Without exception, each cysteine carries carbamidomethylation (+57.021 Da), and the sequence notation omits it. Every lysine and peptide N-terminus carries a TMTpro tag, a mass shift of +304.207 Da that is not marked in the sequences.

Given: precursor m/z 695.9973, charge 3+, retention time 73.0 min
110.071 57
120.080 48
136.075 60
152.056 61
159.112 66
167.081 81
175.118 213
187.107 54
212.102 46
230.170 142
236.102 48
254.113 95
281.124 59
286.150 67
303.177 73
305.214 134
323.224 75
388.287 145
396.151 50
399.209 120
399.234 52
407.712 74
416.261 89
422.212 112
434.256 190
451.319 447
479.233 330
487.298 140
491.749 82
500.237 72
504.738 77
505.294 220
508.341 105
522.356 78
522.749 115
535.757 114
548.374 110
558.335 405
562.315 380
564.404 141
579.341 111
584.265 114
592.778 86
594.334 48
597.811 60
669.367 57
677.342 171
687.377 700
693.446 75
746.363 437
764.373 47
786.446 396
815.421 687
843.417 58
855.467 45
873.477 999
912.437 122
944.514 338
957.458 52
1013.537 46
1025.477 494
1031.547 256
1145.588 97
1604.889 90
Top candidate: EAGDS[Phospho]PNSASVEAALQR
Chance of being right: 99%
PTMs: phosphorylation on S5 | Formula: C76[13C]7H138N23[15N]2O35P | Monoisotopic mass: 2084.9700 Da | Intensity explained: 54% | Backbone bonds with an ion: 15 of 16 | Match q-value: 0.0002 | Protein match: Integrator complex assembly factor BRAT1 (Brat1, Q8C3R1) | Residues: 739-755 | Measured neutral mass: 2084.970 Da | Order not shown by the fragments: S5-P6
Identified fragments: 873.477 is y8, 687.377 is y6, 746.363 is b5-98, 558.335 is y5, 786.446 is y7, 562.315 is b3, 944.514 is y9, 1031.547 is y10, 505.294 is b2, 175.118 is y1, 434.256 is b1, 677.342 is b4, 487.298 is y4, 305.214 is cleaved tag, 1145.588 is y11, 416.261 is y3, 303.177 is y2, 286.150 is y2-17, 159.112 is SV-28 internal, 843.417 is b6-98, 669.367 is y6-18, 187.107 is SV internal, 957.458 is b7-98, 399.234 is y3-17, 1013.537 is y10-18, 212.102 is PN internal, 855.467 is y8-18

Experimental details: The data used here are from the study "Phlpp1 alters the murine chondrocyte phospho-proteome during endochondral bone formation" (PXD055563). Taxon: Mus musculus. Sample details: material: chondrocytes; extract: phosphopeptide enriched (Fe-NTA); fraction: 04. Enzymatic digestion was performed using trypsin. The measurements were made on Orbitrap Fusion Lumos.